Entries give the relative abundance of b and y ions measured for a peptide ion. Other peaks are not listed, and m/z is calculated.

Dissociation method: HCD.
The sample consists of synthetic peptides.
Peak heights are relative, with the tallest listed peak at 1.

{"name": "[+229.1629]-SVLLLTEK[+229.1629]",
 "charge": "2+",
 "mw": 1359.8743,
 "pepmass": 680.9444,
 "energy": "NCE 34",
 "msms": [[317.202, 0.87, "b1"], [376.276, 0.85, "y1"], [416.271, 1.00, "b2"], [505.318, 0.32, "y2"], [529.355, 0.92, "b3"], [606.366, 0.60, "y3"], [642.439, 0.66, "b4"], [719.450, 0.44, "y4"], [755.523, 0.28, "b5"], [832.534, 0.26, "y5"], [856.570, 0.09, "b6"], [945.618, 0.08, "y6"]]}

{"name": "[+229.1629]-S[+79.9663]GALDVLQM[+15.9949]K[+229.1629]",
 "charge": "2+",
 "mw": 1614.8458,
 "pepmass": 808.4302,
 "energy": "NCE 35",
 "msms": [[376.276, 1.00, "y1"], [397.169, 0.46, "b1"], [523.311, 0.15, "y2"], [525.227, 0.31, "b3"], [638.311, 0.20, "b4"], [651.370, 0.22, "y3"], [753.338, 0.61, "b5"], [764.454, 0.15, "y4"], [852.407, 0.27, "b6"], [863.522, 0.22, "y5"], [965.491, 0.16, "b7"], [978.549, 0.10, "y6"], [1091.633, 0.07, "y7"], [1219.692, 0.07, "y9"]]}

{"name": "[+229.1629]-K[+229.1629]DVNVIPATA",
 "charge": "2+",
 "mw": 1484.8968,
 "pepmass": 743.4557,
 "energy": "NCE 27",
 "msms": [[191.103, 0.06, "y2"], [262.140, 0.01, "y3"], [359.193, 0.35, "y4"], [472.277, 0.03, "y5"], [507.821, 0.46, "b5^2+"], [564.363, 1.00, "b6^2+"], [587.428, 0.01, "b1"], [612.889, 0.04, "b7^2+"], [648.408, 0.11, "b8^2+"], [698.932, 0.06, "b9^2+"], [702.455, 0.02, "b2"], [915.566, 0.02, "b4"], [1014.635, 0.07, "b5"], [1127.719, 0.22, "b6"]]}

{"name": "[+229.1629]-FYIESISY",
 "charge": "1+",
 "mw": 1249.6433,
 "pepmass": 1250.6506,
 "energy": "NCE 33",
 "msms": [[269.113, 0.04, "y2"], [377.239, 0.64, "b1"], [540.302, 1.00, "b2"], [653.386, 0.56, "b3"], [782.429, 0.81, "b4"], [869.461, 0.82, "b5"], [982.545, 0.20, "b6"], [1069.577, 0.20, "b7"]]}

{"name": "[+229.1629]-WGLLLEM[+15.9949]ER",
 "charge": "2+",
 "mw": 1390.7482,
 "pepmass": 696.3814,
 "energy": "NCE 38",
 "msms": [[175.119, 1.00, "y1"], [304.162, 0.22, "y2"], [416.250, 0.48, "b1"], [451.197, 0.09, "y3"], [473.271, 0.28, "b2"], [580.240, 0.03, "y4"], [586.355, 0.62, "b3"], [693.324, 0.02, "y5"], [699.439, 0.96, "b4"], [806.408, 0.03, "y6"], [812.523, 0.49, "b5"], [919.492, 0.02, "y7"], [941.566, 0.40, "b6"], [976.513, 0.06, "y8"], [1088.601, 0.02, "b7"], [1217.644, 0.03, "b8"]]}

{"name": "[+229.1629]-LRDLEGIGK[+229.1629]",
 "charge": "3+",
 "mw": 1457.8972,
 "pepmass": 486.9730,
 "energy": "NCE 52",
 "msms": [[250.181, 0.22, "b2^2+"], [307.695, 0.55, "b3^2+"], [343.254, 0.59, "b1"], [364.237, 0.03, "b4^2+"], [376.276, 0.33, "y1"], [428.758, 0.09, "b5^2+"], [433.297, 1.00, "y2"], [457.269, 0.14, "b6^2+"], [499.355, 0.10, "b2"], [546.381, 0.10, "y3"], [603.403, 0.14, "y4"], [614.382, 0.10, "b3"], [732.445, 0.02, "y5"], [856.509, 0.05, "b5"], [913.530, 0.05, "b6"]]}

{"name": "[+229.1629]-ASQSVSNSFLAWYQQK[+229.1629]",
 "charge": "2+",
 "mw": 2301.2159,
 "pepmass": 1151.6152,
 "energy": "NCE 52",
 "msms": [[301.207, 1.00, "b1"], [376.276, 0.31, "y1"], [388.239, 0.72, "b2"], [504.334, 0.10, "y2"], [516.298, 0.79, "b3"], [603.330, 0.82, "b4"], [632.393, 0.04, "y3"], [702.398, 0.21, "b5"], [789.430, 0.14, "b6"], [903.473, 0.14, "b7"], [990.505, 0.05, "b8"]]}

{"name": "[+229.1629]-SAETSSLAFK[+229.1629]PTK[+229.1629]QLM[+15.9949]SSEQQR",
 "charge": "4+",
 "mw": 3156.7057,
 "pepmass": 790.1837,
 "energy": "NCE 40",
 "msms": [[175.119, 0.67, "y1"], [303.178, 0.10, "y2"], [317.202, 0.27, "b1"], [388.239, 0.23, "b2"], [431.236, 0.33, "y3"], [517.282, 0.43, "b3"], [560.279, 0.10, "y4"], [618.330, 0.27, "b4"], [647.311, 0.30, "y5"], [679.405, 0.23, "b13^3+"], [705.362, 0.27, "b5"], [722.091, 0.33, "b14^3+"], [728.073, 0.03, "y14^3+"], [734.343, 0.37, "y6"], [740.924, 1.00, "b10^2+"], [759.786, 0.20, "b15^3+"], [789.451, 0.40, "b11^2+"], [790.917, 0.17, "y11^2+"], [792.394, 0.70, "b6"], [839.443, 0.20, "y12^2+"], [839.974, 0.13, "b12^2+"], [905.478, 0.40, "b7"], [976.515, 0.60, "b8"], [1018.072, 0.10, "y13^2+"], [1123.583, 0.30, "b9"]]}

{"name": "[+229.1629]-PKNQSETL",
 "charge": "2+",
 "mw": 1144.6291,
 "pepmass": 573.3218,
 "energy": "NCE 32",
 "msms": [[132.102, 0.14, "y1"], [233.150, 0.66, "y2"], [349.213, 0.60, "b4^2+"], [392.729, 0.51, "b5^2+"], [455.318, 0.44, "b2"], [457.251, 1.00, "b6^2+"], [507.775, 0.70, "b7^2+"], [569.361, 0.37, "b3"], [697.419, 0.63, "b4"], [784.451, 0.33, "b5"], [913.494, 0.39, "b6"]]}

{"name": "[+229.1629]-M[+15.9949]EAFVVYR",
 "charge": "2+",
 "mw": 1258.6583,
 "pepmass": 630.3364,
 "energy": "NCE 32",
 "msms": [[175.119, 1.00, "y1"], [338.182, 0.09, "y2"], [377.206, 0.09, "b1"], [437.251, 0.10, "y3"], [506.248, 0.08, "b2"], [536.319, 0.08, "y4"], [683.388, 0.07, "y5"], [724.354, 0.25, "b4"], [754.425, 0.37, "y6"], [823.422, 0.38, "b5"], [883.467, 0.43, "y7"], [922.491, 0.31, "b6"], [1085.554, 0.06, "b7"]]}

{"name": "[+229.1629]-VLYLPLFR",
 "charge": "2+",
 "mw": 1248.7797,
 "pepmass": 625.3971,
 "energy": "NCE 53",
 "msms": [[175.119, 0.62, "y1"], [322.187, 0.08, "y2"], [329.239, 0.85, "b1"], [435.271, 0.02, "y3"], [442.323, 1.00, "b2"], [532.324, 0.13, "y4"], [605.386, 0.65, "b3"], [645.408, 0.03, "y5"], [718.470, 0.12, "b4"], [808.472, 0.02, "y6"], [921.556, 0.01, "y7"]]}

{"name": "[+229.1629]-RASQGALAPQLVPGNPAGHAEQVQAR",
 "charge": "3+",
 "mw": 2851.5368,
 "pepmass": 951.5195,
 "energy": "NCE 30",
 "msms": [[175.119, 0.03, "y1"], [246.156, 0.02, "y2"], [374.215, 0.03, "y3"], [457.274, 0.05, "b7^2+"], [469.744, 0.04, "y8^2+"], [473.283, 0.02, "y4"], [492.793, 0.15, "b8^2+"], [498.254, 0.02, "y9^2+"], [541.319, 0.04, "b9^2+"], [582.299, 0.23, "y11^2+"], [601.342, 0.05, "y5"], [605.349, 0.65, "b10^2+"], [639.321, 0.06, "y12^2+"], [661.891, 0.98, "b11^2+"], [667.832, 0.02, "y13^2+"], [711.425, 0.99, "b12^2+"], [716.358, 0.82, "y14^2+"], [730.384, 0.03, "y6"], [765.892, 0.06, "y15^2+"], [800.458, 0.02, "b6"], [801.421, 0.11, "y7"], [845.484, 0.13, "b15^2+"], [913.542, 0.05, "b7"], [934.990, 0.08, "y18^2+"], [938.480, 0.08, "y8"], [958.039, 0.02, "b18^2+"], [970.508, 0.02, "y19^2+"], [984.579, 0.26, "b8"], [995.502, 0.12, "y9"], [1026.569, 0.03, "b19^2+"], [1066.539, 0.06, "y10"], [1163.592, 0.31, "y11"], [1209.690, 0.08, "b10"], [1277.635, 0.04, "y12"], [1322.774, 0.09, "b11"], [1334.656, 0.08, "y13"], [1421.843, 0.35, "b12"], [1431.709, 1.00, "y14"], [1530.777, 0.05, "y15"], [1689.960, 0.04, "b15"]]}

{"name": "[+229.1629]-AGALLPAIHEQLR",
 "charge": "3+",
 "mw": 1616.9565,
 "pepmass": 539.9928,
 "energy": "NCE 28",
 "msms": [[175.119, 0.04, "y1"], [288.203, 0.02, "y2"], [341.685, 0.31, "y5^2+"], [398.227, 0.13, "y6^2+"], [416.262, 0.06, "y3"], [429.266, 0.12, "b3"], [433.746, 0.03, "y7^2+"], [482.272, 1.00, "y8^2+"], [537.337, 0.08, "b9^2+"], [538.814, 0.05, "y9^2+"], [542.350, 0.62, "b4"], [545.304, 0.19, "y4"], [601.858, 0.03, "b10^2+"], [655.434, 0.47, "b5"], [665.888, 0.02, "b11^2+"], [682.363, 0.27, "y5"], [722.430, 0.01, "b12^2+"], [795.447, 0.07, "y6"], [823.524, 0.10, "b7"], [866.484, 0.06, "y7"], [936.608, 0.04, "b8"], [963.537, 0.19, "y8"]]}

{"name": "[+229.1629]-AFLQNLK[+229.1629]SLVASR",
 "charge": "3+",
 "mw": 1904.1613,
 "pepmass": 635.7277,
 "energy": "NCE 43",
 "msms": [[175.119, 0.87, "y1"], [262.151, 0.15, "y2"], [301.207, 0.76, "b1"], [333.188, 0.25, "y3"], [432.257, 0.21, "y4"], [448.276, 1.00, "b2"], [495.319, 0.08, "y7^2+"], [545.341, 0.13, "y5"], [551.861, 0.09, "y8^2+"], [561.360, 0.59, "b3"], [608.882, 0.12, "y9^2+"], [632.373, 0.39, "y6"], [637.405, 0.41, "b7^2+"], [672.912, 0.21, "y10^2+"], [680.921, 0.56, "b8^2+"], [689.418, 0.37, "b4"], [729.454, 0.31, "y11^2+"], [737.463, 0.32, "b9^2+"], [786.997, 0.21, "b10^2+"], [802.988, 0.28, "y12^2+"], [803.461, 0.60, "b5"], [822.516, 0.09, "b11^2+"], [866.032, 0.28, "b12^2+"], [916.545, 0.15, "b6"], [989.630, 0.13, "y7"], [1102.715, 0.04, "y8"], [1216.757, 0.09, "y9"], [1344.816, 0.04, "y10"]]}